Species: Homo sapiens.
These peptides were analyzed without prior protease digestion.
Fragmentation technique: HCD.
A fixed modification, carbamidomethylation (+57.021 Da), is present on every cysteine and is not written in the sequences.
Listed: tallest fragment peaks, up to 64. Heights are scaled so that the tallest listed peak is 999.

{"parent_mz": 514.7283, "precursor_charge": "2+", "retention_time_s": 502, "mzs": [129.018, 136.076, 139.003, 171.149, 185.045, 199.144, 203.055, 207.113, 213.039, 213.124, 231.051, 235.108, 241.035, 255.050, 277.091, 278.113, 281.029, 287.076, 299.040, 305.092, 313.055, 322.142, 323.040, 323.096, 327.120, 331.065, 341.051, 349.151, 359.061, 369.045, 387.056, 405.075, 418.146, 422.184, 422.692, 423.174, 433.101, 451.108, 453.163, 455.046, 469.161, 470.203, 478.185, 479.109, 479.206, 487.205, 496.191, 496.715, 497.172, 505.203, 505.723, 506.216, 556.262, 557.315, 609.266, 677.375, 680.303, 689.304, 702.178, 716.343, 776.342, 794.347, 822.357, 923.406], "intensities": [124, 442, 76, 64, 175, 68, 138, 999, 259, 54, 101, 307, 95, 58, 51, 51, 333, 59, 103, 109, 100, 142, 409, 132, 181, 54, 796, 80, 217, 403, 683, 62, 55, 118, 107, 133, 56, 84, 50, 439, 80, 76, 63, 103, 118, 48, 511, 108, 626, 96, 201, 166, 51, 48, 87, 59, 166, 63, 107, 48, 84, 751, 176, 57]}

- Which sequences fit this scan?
  AYNARMDTS 0.99

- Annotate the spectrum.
  - imm Y, 136.08
- a2, 207.11
- b2, 235.11
- b3, 349.15
- y4, 453.16
- y8-H2O^2, 470.20
- y8^2, 479.21
- precursor-H2O^2, 505.72
- precursor-NH3^2, 506.22
- y5, 609.27
- y6, 680.30
- y7-H2O, 776.34
- y7, 794.35
- b7, 822.36
- b8, 923.41

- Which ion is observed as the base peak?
  Assignment for m/z 207.113: a2, i.e. the first 2 residues (AY), charge 1+, minus CO.